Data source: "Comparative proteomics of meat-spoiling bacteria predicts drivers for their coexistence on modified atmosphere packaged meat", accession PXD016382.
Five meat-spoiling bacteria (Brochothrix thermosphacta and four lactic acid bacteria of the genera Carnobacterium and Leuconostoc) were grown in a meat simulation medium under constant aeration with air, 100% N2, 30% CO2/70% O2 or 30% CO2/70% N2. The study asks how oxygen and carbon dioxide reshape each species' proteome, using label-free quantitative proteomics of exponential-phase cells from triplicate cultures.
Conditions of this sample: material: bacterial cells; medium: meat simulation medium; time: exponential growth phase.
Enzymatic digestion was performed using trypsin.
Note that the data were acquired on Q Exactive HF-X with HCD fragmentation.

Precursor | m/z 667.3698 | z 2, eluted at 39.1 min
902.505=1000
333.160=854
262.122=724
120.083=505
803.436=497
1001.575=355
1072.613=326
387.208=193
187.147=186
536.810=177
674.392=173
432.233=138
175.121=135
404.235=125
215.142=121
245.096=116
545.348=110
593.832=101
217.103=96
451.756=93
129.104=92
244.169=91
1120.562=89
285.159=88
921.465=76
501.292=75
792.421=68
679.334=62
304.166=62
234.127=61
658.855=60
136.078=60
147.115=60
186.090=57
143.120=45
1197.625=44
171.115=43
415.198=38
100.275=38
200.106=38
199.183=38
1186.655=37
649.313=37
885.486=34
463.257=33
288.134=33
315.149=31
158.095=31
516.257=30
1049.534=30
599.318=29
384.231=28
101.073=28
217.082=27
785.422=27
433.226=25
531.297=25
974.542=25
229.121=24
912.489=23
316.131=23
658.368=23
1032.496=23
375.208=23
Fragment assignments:
- Imm-F, 120.083
- internal AV-CO, 143.120
- y1-NH3, 158.095
- internal AV, 171.115
- y1, 175.121
- internal NA, 186.090
- internal VE, 229.121
- a2, 234.127
- b2-NH3, 245.096
- b2, 262.122
- internal NAV, 285.159
- y2, 304.166
- b3-H2O, 315.149
- b3-NH3, 316.131
- b3, 333.160
- internal NAVV, 384.231
- a4, 404.235
- b4, 432.233
- y7²⁺, 451.756
- y8²⁺, 501.292
- b5, 531.297
- y9²⁺, 536.810
- y4, 545.348
- y10²⁺, 593.832
- p-H2O²⁺, 658.368
- p-NH3²⁺, 658.855
- y5, 674.392
- y6-H2O, 785.422
- y6, 803.436
- y7-NH3, 885.486
- y7, 902.505
- y8, 1001.575
- y9, 1072.613
- y10, 1186.655
Proposed sequence: FNAVVEEIKER [almost certain]
Modified residues: none; Calculated mass: 1332.7038 Da; Error: +15.9 ppm; Backbone bonds with an ion: 9 of 10; Precursor neutral mass: 1332.725 Da; Order not shown by the fragments: I8-K9
Further peaks fit a co-eluting peptide: TLAQELSETQSK/2 at m/z 667.85, with y1 147.115, b2 215.142, y4 463.257, y6 679.334, y7 792.421, y8 921.465, y10 1120.562